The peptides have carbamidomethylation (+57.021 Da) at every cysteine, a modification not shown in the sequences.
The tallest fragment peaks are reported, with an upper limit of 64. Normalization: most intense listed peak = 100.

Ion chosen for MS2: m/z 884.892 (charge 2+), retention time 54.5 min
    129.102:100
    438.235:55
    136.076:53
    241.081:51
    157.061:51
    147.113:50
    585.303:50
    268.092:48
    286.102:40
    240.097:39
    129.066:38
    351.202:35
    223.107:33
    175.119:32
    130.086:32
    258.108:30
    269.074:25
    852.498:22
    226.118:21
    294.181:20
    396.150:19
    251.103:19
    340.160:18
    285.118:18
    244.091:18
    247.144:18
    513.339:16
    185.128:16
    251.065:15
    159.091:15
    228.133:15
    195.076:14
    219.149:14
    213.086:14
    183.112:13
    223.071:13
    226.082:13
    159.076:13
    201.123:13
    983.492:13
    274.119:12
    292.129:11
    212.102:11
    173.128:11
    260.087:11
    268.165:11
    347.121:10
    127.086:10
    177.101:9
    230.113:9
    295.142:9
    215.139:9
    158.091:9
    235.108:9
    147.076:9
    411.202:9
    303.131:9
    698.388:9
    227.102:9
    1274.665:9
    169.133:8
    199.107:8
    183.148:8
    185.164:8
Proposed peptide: (fo)-QEQENEGNNIFSGFK
Conf.: high
Modifications: formylation on the N-terminus
Chemical formula: C75H109N21O29
Share of listed intensity explained: 47%
Backbone bonds with an ion: 9 of 14
Matched peaks:
129.066: a1
129.102: y1-H2O
130.086: y1-NH3
147.113: y1
157.061: b1
258.108: a2
268.092: b2-H2O
269.074: b2-NH3
274.119: internal-FSG-H2O
286.102: b2
292.129: internal-FSG
294.181: y2
351.202: y3
396.150: b3-H2O
438.235: y4
585.303: y5
698.388: y6
983.492: y9

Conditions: The digesting enzyme was trypsin. MS/MS fragmentation: HCD.